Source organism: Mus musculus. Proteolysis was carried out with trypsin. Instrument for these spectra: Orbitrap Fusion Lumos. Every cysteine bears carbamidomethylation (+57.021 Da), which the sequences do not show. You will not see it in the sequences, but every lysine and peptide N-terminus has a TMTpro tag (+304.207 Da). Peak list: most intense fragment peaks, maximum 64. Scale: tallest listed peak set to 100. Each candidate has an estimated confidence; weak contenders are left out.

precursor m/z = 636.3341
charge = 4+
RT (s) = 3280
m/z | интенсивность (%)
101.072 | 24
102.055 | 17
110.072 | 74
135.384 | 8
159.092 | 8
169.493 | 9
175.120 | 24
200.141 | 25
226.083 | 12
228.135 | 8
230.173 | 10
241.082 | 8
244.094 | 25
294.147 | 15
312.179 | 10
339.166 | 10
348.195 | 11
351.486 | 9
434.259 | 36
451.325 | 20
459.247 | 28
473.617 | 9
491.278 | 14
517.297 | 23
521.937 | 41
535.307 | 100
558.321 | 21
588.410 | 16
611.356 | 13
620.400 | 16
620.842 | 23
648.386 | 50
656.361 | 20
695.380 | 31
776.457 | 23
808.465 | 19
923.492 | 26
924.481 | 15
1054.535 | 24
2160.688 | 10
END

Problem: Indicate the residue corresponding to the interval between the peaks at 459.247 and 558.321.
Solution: Gap 99.074: valine (V), residue mass 99.068.

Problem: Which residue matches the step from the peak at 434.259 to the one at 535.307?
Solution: Between the peaks lies a gap of 101.048, matching threonine (T), for which the residue mass is 101.048.

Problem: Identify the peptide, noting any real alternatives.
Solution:
1. ETLQENLENLMDIHVFHR (confidence 0.99)

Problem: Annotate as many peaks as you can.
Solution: 535.307 b(2), 110.072 imm(H), 648.386 b(3), 434.259 b(1), 695.380 y(5), 459.247 y(3), 923.492 y(7), 244.094 int. EN, 200.141 int. NL-CO, 101.072 imm(Q), 175.120 y(1), 1054.535 y(8), 517.297 b(2)-H2O, 776.457 b(4), 558.321 y(4), 808.465 y(6), 102.055 imm(E), 620.400 a(3), 226.083 int. EN-H2O, 348.195 y(5) 2+, 312.179 y(2), 228.135 int. NL